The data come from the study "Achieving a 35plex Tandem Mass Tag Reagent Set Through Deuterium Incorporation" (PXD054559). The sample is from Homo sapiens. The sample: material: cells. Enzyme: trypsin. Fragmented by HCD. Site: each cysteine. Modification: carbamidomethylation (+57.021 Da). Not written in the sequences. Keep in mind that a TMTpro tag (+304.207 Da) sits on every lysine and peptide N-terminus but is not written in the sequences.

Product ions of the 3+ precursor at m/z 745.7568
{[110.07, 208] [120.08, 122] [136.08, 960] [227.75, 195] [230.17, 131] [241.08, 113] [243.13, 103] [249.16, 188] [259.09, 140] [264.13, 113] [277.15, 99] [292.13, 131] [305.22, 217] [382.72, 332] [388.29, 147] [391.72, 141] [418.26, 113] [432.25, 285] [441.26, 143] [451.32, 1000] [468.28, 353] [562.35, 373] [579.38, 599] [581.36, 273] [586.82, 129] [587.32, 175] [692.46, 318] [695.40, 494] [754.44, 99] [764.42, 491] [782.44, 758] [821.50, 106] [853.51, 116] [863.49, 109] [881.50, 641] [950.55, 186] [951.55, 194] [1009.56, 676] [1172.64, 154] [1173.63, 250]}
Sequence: YLNSVQYIEELQK (prob. 0.99)
Modified residues: only the fixed ones
Formula: C90[13C]14H165N19[15N]4O30
Matched intensity: 78%
Bond coverage: 11 of 12
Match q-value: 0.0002
Species: Homo sapiens
Order not fixed by the main ion series: Y7-I8
Peak labels:
{[110.07, 208][none] [120.08, 122][none] [136.08, 960][imm. Y] [227.75, 195][none] [230.17, 131][none] [241.08, 113][internal EE-H2O] [243.13, 103][internal IE] [249.16, 188][internal YI-CO] [259.09, 140][internal EE] [264.13, 113][internal QY-CO] [277.15, 99][internal YI] [292.13, 131][internal QY] [305.22, 217][intact tag] [382.72, 332][none] [388.29, 147][none] [391.72, 141][none] [418.26, 113][none] [432.25, 285][none] [441.26, 143][none] [451.32, 1000][y1] [468.28, 353][b1] [562.35, 373][y2-NH3] [579.38, 599][y2] [581.36, 273][b2] [586.82, 129][none] [587.32, 175][none] [692.46, 318][y3] [695.40, 494][b3] [754.44, 99][a4] [764.42, 491][b4-H2O] [782.44, 758][b4] [821.50, 106][y4] [853.51, 116][a5] [863.49, 109][b5-H2O] [881.50, 641][b5] [950.55, 186][y5] [951.55, 194][y5 iso1] [1009.56, 676][b6] [1172.64, 154][none] [1173.63, 250][none]}